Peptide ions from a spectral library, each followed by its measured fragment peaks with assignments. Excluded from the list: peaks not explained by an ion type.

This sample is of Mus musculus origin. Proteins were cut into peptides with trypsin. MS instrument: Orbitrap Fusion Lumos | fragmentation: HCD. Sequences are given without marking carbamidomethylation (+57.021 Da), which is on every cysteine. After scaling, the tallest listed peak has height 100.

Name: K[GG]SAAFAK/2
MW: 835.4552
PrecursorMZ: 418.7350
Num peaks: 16
120.081 12 F immonium
129.102 47 y1-18
130.086 29 y1-17
147.113 47 y1
200.139 7 y2-18
218.149 45 y2
230.113 8 int(SAA)
290.151 11 int(AAF)
365.218 21 y3
377.182 6 int(SAAF)
401.212 10 b3
436.256 21 y4
507.292 57 y5
576.315 10 y6-18
594.326 100 y6
619.320 7 b5
Estimated probability: 0.99

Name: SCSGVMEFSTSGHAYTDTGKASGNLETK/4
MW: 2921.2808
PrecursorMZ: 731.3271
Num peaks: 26
220.075 32 a2
233.094 16 int(ME-28)
244.128 57 int(SGV)
248.069 77 b2
248.159 46 y2
261.090 47 int(ME)
553.295 30 y11^2
661.344 21 y6
724.678 25 y21^3
725.008 41 y21^3 13C
748.385 46 y7
767.693 27 y22^3
778.375 23 y15^2
811.365 53 y23^3
819.418 75 y8
875.426 37 y17^2
918.938 47 y18^2
969.465 44 y19^2
1012.973 92 y20^2
1086.501 100 y21^2
1105.582 24 y11
1142.017 22 y22-18^2
1151.022 48 y22^2
1216.569 32 y23^2
1321.657 23 y13
1484.720 27 y14
Estimated probability: 0.99